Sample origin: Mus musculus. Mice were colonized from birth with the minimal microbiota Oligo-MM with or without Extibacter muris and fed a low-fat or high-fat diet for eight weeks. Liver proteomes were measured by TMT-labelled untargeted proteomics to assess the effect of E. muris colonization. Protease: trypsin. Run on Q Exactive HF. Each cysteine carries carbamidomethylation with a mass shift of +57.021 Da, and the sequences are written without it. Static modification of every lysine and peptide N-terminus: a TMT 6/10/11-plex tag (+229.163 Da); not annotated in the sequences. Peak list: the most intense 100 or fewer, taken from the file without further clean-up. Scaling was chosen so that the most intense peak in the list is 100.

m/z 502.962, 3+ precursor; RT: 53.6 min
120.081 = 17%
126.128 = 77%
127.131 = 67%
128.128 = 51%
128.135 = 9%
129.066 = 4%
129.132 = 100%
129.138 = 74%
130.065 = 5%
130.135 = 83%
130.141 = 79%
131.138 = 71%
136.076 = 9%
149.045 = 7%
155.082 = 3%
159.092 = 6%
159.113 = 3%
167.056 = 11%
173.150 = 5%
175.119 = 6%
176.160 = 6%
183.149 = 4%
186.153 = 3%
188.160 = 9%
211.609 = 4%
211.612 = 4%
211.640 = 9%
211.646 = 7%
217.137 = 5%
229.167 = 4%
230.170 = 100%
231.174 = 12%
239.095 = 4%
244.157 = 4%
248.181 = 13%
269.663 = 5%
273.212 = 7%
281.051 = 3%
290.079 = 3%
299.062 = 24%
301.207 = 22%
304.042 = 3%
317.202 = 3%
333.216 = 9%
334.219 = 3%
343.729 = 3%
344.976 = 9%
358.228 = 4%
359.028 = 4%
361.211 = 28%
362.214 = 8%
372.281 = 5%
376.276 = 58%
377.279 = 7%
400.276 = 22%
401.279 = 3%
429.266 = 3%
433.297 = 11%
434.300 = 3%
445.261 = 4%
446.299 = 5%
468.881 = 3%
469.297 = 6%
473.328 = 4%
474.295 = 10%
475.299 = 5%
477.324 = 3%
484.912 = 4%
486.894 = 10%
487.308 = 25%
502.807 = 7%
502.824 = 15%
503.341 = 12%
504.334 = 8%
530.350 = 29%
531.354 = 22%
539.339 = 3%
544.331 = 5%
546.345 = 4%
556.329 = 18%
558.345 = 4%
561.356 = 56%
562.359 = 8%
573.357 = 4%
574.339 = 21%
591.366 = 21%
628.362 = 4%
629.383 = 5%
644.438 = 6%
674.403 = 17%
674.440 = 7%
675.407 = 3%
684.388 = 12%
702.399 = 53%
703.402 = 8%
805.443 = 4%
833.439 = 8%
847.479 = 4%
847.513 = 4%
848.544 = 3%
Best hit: AVSSQMIGQK
Posterior probability: 99%
Elemental formula: C59[13C]8H117N15[15N]2O19S; Matched intensity: 70%; Bonds covered: 8 of 9; Protein: Succinate--CoA ligase [ADP-forming] subunit beta, mitochondrial (Sucla2, Q9Z2I9); Residues: 130-139
What each peak is:
126.128 → tag reporter
127.131 → tag reporter
128.128 → tag reporter
128.135 → tag reporter
129.132 → tag reporter
129.138 → tag reporter
130.135 → tag reporter
130.141 → tag reporter
131.138 → tag reporter
230.170 → tag ion
231.174 → tag ion isotope
244.157 → y2-NH3++
273.212 → a1
301.207 → b1
372.281 → a2
376.276 → y1
377.279 → y1 isotope
400.276 → b2
401.279 → b2 isotope
469.297 → b3-H2O
487.308 → b3
544.331 → y3-NH3
546.345 → a4
556.329 → b4-H2O
561.356 → y3
562.359 → y3 isotope
574.339 → b4
674.403 → a5
674.440 → y4
675.407 → a5 isotope
684.388 → b5-H2O
702.399 → b5
703.402 → b5 isotope
805.443 → a6
833.439 → b6